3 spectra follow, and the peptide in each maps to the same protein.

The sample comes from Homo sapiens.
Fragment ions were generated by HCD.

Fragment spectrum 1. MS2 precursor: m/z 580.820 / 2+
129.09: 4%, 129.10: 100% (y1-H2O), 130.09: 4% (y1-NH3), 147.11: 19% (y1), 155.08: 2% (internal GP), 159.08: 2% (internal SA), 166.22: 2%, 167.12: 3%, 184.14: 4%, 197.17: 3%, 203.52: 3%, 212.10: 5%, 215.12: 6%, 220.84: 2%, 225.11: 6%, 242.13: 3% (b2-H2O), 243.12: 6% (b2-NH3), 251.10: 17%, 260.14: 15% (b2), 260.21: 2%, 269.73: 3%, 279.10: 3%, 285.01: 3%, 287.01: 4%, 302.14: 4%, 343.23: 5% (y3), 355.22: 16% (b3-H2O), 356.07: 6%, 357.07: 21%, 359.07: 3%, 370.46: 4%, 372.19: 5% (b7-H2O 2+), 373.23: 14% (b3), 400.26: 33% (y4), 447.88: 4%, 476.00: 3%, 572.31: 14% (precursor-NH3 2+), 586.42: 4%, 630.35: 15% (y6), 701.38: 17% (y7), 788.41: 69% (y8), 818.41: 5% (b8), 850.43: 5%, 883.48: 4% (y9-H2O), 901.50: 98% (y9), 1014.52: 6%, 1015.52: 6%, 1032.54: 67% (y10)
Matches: {"KMISATEGPVK": "firm, 99%"}

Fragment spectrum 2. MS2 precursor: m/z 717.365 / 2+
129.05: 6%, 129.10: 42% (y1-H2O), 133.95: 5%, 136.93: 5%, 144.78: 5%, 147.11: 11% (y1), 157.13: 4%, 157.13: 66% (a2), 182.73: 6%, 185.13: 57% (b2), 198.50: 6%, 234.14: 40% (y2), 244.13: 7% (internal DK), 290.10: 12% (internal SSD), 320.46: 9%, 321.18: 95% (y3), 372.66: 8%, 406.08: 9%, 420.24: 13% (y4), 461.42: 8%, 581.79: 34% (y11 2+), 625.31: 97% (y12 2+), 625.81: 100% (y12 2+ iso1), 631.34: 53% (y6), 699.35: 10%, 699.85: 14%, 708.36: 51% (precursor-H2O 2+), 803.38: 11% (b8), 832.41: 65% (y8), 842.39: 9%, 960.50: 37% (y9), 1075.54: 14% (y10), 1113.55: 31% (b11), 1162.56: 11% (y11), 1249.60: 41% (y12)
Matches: {"ALSSDKNSPNVSSK": "firm, 99%"}

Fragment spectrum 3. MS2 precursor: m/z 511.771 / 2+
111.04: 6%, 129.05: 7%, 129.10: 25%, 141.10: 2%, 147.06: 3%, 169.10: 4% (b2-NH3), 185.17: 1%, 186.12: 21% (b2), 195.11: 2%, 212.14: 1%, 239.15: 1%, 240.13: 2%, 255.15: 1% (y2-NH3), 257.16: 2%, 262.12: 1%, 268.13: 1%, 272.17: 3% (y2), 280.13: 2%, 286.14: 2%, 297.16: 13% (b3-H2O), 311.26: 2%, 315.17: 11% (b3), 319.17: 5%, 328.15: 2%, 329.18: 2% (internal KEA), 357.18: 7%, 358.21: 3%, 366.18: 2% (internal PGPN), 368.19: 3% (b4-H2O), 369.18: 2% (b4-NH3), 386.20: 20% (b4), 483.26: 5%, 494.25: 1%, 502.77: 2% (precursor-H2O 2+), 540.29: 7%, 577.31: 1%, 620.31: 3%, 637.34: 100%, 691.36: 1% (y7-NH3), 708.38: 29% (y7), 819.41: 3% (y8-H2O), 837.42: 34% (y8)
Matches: {"GKEAPGPNPR": "firm, 99%"}

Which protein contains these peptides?
MTOR-associated protein MEAK7 (MEAK7, Q6P9B6).

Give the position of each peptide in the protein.
ALSSDKNSPNVSSK (30-43), KMISATEGPVK (112-122), GKEAPGPNPR (152-161).

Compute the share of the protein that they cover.
Residues covered: 35; residues in the protein: 456; coverage: 8%.